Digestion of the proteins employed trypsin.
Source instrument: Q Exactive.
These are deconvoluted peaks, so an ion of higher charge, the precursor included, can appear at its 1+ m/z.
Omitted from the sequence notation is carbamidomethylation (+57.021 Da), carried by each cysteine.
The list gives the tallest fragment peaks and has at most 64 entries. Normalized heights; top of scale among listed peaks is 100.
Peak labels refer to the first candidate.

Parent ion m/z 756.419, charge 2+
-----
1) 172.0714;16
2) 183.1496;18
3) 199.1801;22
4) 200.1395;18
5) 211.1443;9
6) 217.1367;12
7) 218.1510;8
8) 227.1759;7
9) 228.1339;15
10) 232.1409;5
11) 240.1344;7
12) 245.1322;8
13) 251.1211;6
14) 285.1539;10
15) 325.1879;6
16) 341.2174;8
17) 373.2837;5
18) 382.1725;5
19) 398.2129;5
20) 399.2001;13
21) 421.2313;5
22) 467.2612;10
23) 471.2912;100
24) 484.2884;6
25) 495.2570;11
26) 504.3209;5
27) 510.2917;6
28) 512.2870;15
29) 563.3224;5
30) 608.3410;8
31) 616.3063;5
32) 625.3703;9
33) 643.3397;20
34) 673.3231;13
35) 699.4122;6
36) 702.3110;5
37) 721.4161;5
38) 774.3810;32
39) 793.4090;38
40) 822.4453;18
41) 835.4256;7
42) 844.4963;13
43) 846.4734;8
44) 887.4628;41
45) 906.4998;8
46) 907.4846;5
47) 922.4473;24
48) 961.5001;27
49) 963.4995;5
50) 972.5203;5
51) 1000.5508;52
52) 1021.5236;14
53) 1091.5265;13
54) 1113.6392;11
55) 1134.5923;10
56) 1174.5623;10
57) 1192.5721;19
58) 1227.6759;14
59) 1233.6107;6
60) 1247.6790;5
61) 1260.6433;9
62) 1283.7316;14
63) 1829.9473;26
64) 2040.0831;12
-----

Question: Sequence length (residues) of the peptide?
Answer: Peptide length = 15 residues.

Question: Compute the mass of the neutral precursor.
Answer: Subtract 1.00728 from the m/z and multiply the result by 2: 1510.823 Da.

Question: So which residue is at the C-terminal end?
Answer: Lysine, written K.

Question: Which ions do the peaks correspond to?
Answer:
- 218.15: y_2 +AK
- 471.29: y_5 +PGV
- 643.34: y_7 +GD
- 774.38: y_8 +M
- 887.46: y_9 +L
- 1000.55: y_10 +L
- 1113.64: y_11 +I
- 1227.68: y_12 +N
- 172.07: b_2 +GN
- 285.15: b_3 +I
- 399.20: b_4 +N
- 512.29: b_5 +I
- 625.37: b_6 +L
- 200.14: y_2-H2O
- 382.17: b_4-NH3
- 495.26: b_5-NH3
- 608.34: b_6-NH3
- 721.42: b_7-NH3
- 484.29: a_5
- 199.18: int. IL-CO
- 217.14: int. LM-CO
- 227.18: int. IL
- 228.13: int. NI
- 245.13: int. LM
- 325.19: int. PGVA
- 341.22: int. INI

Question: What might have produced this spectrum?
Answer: GNINILLMGDPGVAK, probability 99%

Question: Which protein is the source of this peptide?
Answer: DNA replication licensing factor MCM7 (MCM7, A7SEF9), residues 373 to 387.

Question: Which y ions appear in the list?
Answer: y2, y5, y7, y8, y9, y10, y11 and y12.

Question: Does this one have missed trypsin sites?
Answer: None present.

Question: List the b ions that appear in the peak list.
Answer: b2, b3, b4, b5 and b6.